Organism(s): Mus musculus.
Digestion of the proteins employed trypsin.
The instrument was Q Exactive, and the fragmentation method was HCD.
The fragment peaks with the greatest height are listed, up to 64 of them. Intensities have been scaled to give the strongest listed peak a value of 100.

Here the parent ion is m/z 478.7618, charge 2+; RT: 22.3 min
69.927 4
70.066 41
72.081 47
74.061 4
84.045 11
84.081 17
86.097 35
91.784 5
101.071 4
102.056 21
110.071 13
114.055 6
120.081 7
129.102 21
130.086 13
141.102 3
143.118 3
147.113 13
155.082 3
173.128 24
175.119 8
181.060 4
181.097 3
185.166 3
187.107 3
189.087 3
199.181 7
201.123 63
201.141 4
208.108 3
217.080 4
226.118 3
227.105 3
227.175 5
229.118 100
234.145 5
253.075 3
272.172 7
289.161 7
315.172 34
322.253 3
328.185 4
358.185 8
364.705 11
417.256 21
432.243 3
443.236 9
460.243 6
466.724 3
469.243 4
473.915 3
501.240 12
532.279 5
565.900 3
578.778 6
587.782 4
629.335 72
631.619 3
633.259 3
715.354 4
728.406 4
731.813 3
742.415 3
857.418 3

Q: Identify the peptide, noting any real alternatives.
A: DLVPDNRK (confidence 0.95)

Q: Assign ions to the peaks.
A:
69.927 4 unknown
70.066 41 imm(P)
72.081 47 imm(V)
74.061 4 unknown
84.045 11 unknown
84.081 17 imm(K-NH3)
86.097 35 imm(L/I)
91.784 5 unknown
101.071 4 unknown
102.056 21 unknown
110.071 13 unknown
114.055 6 unknown
120.081 7 unknown
129.102 21 y(1)-H2O
130.086 13 y(1)-NH3
141.102 3 unknown
143.118 3 unknown
147.113 13 y(1)
155.082 3 unknown
173.128 24 unknown
175.119 8 unknown
181.060 4 unknown
181.097 3 unknown
185.166 3 unknown
187.107 3 unknown
189.087 3 unknown
199.181 7 unknown
201.123 63 a(2)
201.141 4 unknown
208.108 3 unknown
217.080 4 unknown
226.118 3 unknown
227.105 3 unknown
227.175 5 unknown
229.118 100 b(2)
234.145 5 unknown
253.075 3 unknown
272.172 7 unknown
289.161 7 unknown
315.172 34 y(5)^2
322.253 3 unknown
328.185 4 b(3)
358.185 8 unknown
364.705 11 y(6)^2
417.256 21 y(3)
432.243 3 unknown
443.236 9 unknown
460.243 6 unknown
466.724 3 unknown
469.243 4 unknown
473.915 3 unknown
501.240 12 unknown
532.279 5 y(4)
565.900 3 unknown
578.778 6 unknown
587.782 4 unknown
629.335 72 y(5)
631.619 3 unknown
633.259 3 unknown
715.354 4 unknown
728.406 4 y(6)
731.813 3 unknown
742.415 3 unknown
857.418 3 unknown

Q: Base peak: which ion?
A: m/z 229.118 represents b(2), namely the first 2 residues (DL), charge 1+.